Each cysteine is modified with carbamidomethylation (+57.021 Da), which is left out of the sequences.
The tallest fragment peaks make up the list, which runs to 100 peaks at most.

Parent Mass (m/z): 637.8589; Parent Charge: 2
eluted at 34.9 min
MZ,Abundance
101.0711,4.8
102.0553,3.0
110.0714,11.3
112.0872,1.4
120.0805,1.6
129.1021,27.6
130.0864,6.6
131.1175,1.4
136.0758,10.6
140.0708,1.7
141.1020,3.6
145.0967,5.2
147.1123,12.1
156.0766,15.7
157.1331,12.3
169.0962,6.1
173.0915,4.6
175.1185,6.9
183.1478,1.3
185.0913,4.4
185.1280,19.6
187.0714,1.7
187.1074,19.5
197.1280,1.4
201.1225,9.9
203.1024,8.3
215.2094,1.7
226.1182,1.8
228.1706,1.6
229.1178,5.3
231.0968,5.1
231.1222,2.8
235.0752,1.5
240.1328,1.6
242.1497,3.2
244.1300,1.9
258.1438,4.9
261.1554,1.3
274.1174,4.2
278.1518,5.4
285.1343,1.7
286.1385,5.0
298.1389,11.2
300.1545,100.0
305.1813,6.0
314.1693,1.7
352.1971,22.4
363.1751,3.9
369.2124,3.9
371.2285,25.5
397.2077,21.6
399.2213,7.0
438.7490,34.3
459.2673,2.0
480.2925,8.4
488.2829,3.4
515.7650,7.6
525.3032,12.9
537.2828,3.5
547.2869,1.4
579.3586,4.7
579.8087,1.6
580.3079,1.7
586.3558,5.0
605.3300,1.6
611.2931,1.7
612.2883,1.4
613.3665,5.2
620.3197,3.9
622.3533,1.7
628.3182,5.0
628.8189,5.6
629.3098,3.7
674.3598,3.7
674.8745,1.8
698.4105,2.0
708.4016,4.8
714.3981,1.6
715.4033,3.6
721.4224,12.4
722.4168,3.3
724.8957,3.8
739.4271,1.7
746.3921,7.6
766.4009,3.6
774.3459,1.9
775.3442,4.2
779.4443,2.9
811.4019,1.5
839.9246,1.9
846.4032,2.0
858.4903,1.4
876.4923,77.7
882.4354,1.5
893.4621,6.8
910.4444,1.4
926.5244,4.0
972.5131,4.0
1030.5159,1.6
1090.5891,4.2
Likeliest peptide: IADVPAEVKPVH
How sure: 99%
Competing matches: n/a
Modified residues: none | Matched intensity: 60% | Bond coverage: 9 of 11 | Residues the ladder does not order: I1-A2, P10-V11
Peaks accounted for: 156.0766 -> y1, 352.1971 -> y3, 480.2925 -> y4, 579.3586 -> y5, 708.4016 -> y6, 779.4443 -> y7, 876.4923 -> y8, 438.7490 -> y8^2, 488.2829 -> y9^2, 1090.5891 -> y10, 185.1280 -> b2, 300.1545 -> b3, 399.2213 -> b4, 537.2828 -> y10-NH3^2, 157.1331 -> a2, 371.2285 -> a4, 141.1020 -> int PA-CO, 169.0962 -> int PA, 187.0714 -> int AD, 197.1280 -> int VP, 201.1225 -> int EV-CO, 228.1706 -> int VK, 229.1178 -> int EV, 286.1385 -> int ADV, 298.1389 -> int PAE, 397.2077 -> int VPAE, 525.3032 -> int PAEVK, 622.3533 -> int PAEVKP, 102.0553 -> E immonium, 110.0714 -> H immonium

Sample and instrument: The origin of the sample is Nasonia vitripennis. Digestion of the proteins employed trypsin. Source instrument: Q Exactive HF.